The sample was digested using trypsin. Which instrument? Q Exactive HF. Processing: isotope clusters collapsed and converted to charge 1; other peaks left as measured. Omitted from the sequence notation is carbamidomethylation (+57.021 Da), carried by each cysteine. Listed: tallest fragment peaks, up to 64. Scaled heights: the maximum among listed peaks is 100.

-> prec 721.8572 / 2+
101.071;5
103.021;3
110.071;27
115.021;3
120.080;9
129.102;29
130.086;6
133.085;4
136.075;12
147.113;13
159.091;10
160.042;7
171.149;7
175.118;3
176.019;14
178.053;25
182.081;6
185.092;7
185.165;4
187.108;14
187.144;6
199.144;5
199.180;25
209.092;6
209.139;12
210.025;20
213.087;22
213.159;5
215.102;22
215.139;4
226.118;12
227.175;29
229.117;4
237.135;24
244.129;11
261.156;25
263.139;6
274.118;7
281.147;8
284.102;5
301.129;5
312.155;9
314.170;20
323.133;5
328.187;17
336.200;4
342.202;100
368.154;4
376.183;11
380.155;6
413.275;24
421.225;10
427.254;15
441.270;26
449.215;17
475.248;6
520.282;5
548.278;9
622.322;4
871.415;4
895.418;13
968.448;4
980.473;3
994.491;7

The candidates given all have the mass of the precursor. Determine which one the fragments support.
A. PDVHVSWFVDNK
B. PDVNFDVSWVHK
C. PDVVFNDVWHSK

Answer: A

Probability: 99%
Assigned peaks:
- immonium H, 110.071
- immonium F, 120.080
- y1-H2O, 129.102
- y1-NH3, 130.086
- y1, 147.113
- immonium W, 159.091
- a2, 185.092
- b2, 213.087
- y2-NH3, 244.129
- y2, 261.156
- b3, 312.155
- internal-VHV, 336.200
- y3, 376.183
- b4, 449.215
- y4, 475.248
- b5, 548.278
- y5, 622.322
- y7, 895.418
- b8, 968.448
- y8, 994.491